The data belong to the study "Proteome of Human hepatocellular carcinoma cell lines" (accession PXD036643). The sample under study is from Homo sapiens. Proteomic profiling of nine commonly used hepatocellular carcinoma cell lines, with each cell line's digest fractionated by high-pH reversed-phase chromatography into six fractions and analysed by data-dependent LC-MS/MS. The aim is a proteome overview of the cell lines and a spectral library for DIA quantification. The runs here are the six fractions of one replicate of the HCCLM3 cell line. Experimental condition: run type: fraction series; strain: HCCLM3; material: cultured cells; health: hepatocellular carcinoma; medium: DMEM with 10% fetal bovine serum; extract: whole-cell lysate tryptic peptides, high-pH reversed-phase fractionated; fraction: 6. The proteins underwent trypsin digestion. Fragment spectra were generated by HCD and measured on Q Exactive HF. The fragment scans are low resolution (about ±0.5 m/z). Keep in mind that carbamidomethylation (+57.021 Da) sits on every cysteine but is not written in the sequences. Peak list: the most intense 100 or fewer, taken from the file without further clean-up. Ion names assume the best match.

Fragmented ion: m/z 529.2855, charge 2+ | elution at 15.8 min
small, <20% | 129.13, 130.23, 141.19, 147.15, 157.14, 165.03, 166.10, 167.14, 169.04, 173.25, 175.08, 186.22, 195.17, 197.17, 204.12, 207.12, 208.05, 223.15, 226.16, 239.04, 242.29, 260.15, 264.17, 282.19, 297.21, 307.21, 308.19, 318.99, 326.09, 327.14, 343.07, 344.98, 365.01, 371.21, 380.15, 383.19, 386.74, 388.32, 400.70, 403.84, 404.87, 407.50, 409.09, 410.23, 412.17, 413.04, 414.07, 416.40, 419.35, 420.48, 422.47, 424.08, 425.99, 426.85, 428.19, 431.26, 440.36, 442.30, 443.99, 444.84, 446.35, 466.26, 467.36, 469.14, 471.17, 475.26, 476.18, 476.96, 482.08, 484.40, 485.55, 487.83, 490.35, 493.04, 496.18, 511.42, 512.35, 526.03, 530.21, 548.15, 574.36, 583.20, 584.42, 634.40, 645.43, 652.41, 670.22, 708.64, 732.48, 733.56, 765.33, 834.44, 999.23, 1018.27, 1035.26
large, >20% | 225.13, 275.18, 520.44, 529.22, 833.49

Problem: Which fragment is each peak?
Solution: y1 147.15 | y2 204.12 | y3 275.18 | y4 388.32 | y5 475.26 | y6 574.36 | y7 645.43 | y8 732.48 | y9 833.49 | b2 225.13 | b3 326.09 | b4 413.04 | b6 583.20 | b7 670.22 | y1-H2O 129.13 | y4-NH3 371.21 | b2-H2O 207.12 | b3-H2O 308.19 | b5-H2O 466.26 | b7-H2O 652.41 | b8-H2O 765.33 | a2 197.17 | prec-H2O²⁺ 520.44 | y5 M+1 476.18 | y8 M+1 733.56 | y9 M+1 834.44

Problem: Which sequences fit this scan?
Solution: SHTSAVSIAGK
Match confidence: 99%